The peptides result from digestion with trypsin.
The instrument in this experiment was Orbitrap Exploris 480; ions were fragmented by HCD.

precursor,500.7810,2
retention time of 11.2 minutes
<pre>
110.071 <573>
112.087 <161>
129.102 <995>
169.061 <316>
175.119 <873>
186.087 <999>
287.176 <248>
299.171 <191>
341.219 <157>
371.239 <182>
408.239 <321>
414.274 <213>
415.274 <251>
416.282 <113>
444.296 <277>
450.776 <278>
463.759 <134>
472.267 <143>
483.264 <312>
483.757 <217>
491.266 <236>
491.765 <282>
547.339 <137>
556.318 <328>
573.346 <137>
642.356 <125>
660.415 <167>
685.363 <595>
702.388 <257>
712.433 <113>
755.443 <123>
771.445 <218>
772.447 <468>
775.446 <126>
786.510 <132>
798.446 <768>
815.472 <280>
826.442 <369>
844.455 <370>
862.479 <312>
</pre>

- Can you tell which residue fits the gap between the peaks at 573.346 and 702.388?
  Gap of 129.042 observed, consistent with residue mass 129.043 for glutamate (E).

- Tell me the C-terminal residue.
  Arginine, R.

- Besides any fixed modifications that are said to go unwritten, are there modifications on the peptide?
  None to report.

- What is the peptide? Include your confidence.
  GQLEEIRR [0.99]

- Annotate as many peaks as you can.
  {"R-NH3 immonium": 112.09, "b2-NH3": 169.06, "y1": 175.12, "b2": 186.09, "y4^2": 287.18, "b3": 299.17, "y6^2": 408.24, "y7-NH3^2": 463.76, "y7^2": 472.27, "y4-NH3": 556.32, "y4": 573.35, "y5-NH3": 685.36, "y5": 702.39, "y6-NH3": 798.45, "y6": 815.47, "b7": 826.44}

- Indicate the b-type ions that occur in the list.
  b2, b3 and b7.